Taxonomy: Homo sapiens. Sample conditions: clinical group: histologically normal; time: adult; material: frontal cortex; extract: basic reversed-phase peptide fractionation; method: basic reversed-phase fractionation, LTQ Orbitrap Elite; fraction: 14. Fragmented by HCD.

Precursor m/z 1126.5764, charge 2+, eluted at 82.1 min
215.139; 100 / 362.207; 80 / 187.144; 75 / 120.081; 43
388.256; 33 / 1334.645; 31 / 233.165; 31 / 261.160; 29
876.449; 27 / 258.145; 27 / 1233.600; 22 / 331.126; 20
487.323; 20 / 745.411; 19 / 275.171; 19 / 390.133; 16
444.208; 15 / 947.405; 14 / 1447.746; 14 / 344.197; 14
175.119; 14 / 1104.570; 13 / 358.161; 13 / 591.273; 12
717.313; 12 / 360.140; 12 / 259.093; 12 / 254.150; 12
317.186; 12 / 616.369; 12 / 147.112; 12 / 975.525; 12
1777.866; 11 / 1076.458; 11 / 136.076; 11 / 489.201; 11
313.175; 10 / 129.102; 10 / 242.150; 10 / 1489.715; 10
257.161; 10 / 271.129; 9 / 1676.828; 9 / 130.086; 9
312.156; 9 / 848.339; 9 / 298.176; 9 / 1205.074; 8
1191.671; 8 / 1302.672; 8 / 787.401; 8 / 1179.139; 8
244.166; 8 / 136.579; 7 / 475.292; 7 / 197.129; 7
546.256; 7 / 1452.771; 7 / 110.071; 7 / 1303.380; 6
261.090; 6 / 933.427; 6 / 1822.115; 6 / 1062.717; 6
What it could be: {"TLFLTNDLTEEVMEEVLQK": "confident"}
PTMs: none; Formula: C99H162N22O35S; Calculated monoisotopic mass: 2251.1294 Da; Precursor mass error: +3.9 ppm; Intensity explained: 78%; Protein: NIF3-like protein 1 (NIF3L1, Q9GZT8); Position in protein: 66-84; Protein's organism: Homo sapiens; Observed mass: 2251.138 Da; Stretches of unproven order: T1-L2, N6-D7
Peak identities: 120.081 -> Imm-F, 129.102 -> y1-H2O, 130.086 -> y1-NH3, 147.112 -> y1, 187.144 -> a2, 197.129 -> b2-H2O, 215.139 -> b2, 233.165 -> internal LF-CO, 242.150 -> internal LQ, 257.161 -> y2-H2O, 258.145 -> y2-NH3, 259.093 -> internal EE, 261.090 -> internal ME, 261.160 -> internal LF, 275.171 -> y2, 331.126 -> internal TND, 344.197 -> b3-H2O, 358.161 -> internal EEV, 360.140 -> internal TEE, 362.207 -> b3, 388.256 -> y3, 390.133 -> internal MEE, 444.208 -> internal LTND, 475.292 -> b4, 487.323 -> y4, 489.201 -> internal EEVM, 616.369 -> y5, 745.411 -> y6, 787.401 -> b7-H2O, 876.449 -> y7, 975.525 -> y8, 1104.570 -> y9, 1233.600 -> y10, 1334.645 -> y11, 1447.746 -> y12, 1489.715 -> b13-H2O, 1676.828 -> y14, 1777.866 -> y15